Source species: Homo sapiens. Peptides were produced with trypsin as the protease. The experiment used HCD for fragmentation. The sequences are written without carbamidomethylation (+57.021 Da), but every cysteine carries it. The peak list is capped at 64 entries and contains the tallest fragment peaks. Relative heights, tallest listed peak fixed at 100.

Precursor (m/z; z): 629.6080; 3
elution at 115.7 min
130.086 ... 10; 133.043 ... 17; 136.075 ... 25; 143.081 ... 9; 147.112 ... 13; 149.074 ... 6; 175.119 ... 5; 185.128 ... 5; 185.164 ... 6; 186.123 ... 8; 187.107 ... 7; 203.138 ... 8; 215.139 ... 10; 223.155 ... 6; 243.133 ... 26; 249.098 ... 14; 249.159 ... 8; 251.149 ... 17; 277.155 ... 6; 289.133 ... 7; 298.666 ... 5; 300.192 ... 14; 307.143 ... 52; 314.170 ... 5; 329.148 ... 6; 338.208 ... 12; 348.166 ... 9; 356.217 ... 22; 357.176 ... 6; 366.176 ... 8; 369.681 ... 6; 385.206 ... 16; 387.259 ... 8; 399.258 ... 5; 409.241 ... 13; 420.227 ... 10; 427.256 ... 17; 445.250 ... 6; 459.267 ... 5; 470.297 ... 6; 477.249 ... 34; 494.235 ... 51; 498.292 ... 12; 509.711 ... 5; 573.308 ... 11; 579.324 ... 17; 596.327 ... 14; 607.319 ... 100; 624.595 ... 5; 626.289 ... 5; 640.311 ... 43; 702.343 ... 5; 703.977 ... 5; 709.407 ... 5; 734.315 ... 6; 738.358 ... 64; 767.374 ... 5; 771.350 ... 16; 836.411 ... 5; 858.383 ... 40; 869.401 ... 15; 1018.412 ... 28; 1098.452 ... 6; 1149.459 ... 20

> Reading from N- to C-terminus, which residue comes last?
K, lysine.

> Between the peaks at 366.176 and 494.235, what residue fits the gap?
Here the gap is 128.059, a match for glutamine (Q) with its residue mass of 128.059.

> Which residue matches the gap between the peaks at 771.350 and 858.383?
The two peaks differ by 87.033; this matches serine (S), residue mass 87.032.

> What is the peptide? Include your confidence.
1) HLDQIMMCSMYGICK	99%

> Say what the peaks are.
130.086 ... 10 y1-NH3+; 133.043 ... 17 immonium C(cam); 136.075 ... 25 immonium Y; 143.081 ... 9 none; 147.112 ... 13 y1+; 149.074 ... 6 none; 175.119 ... 5 none; 185.128 ... 5 none; 185.164 ... 6 none; 186.123 ... 8 none; 187.107 ... 7 none; 203.138 ... 8 none; 215.139 ... 10 none; 223.155 ... 6 a2+; 243.133 ... 26 none; 249.098 ... 14 none; 249.159 ... 8 none; 251.149 ... 17 b2+; 277.155 ... 6 none; 289.133 ... 7 y2-H2O+; 298.666 ... 5 none; 300.192 ... 14 none; 307.143 ... 52 y2+; 314.170 ... 5 none; 329.148 ... 6 none; 338.208 ... 12 none; 348.166 ... 9 b3-H2O+; 356.217 ... 22 none; 357.176 ... 6 int(LDQ); 366.176 ... 8 b3+; 369.681 ... 6 b6++; 385.206 ... 16 none; 387.259 ... 8 none; 399.258 ... 5 none; 409.241 ... 13 none; 420.227 ... 10 y3+; 427.256 ... 17 none; 445.250 ... 6 none; 459.267 ... 5 none; 470.297 ... 6 none; 477.249 ... 34 y4+; 494.235 ... 51 b4+; 498.292 ... 12 none; 509.711 ... 5 y8++; 573.308 ... 11 none; 579.324 ... 17 a5+; 596.327 ... 14 none; 607.319 ... 100 b5+; 624.595 ... 5 none; 626.289 ... 5 none; 640.311 ... 43 y5+; 702.343 ... 5 none; 703.977 ... 5 none; 709.407 ... 5 none; 734.315 ... 6 none; 738.358 ... 64 b6+; 767.374 ... 5 none; 771.350 ... 16 y6+; 836.411 ... 5 none; 858.383 ... 40 y7+; 869.401 ... 15 b7+; 1018.412 ... 28 y8+; 1098.452 ... 6 b9-H2O+; 1149.459 ... 20 y9+
Probably mixed in: QTTSNLGHLNKPSIQALIHGLNR (4+, m/z 628.85): y1+ 175.119, y4+ 459.267, y5+ 596.327, b7+ 702.343, y6+ 709.407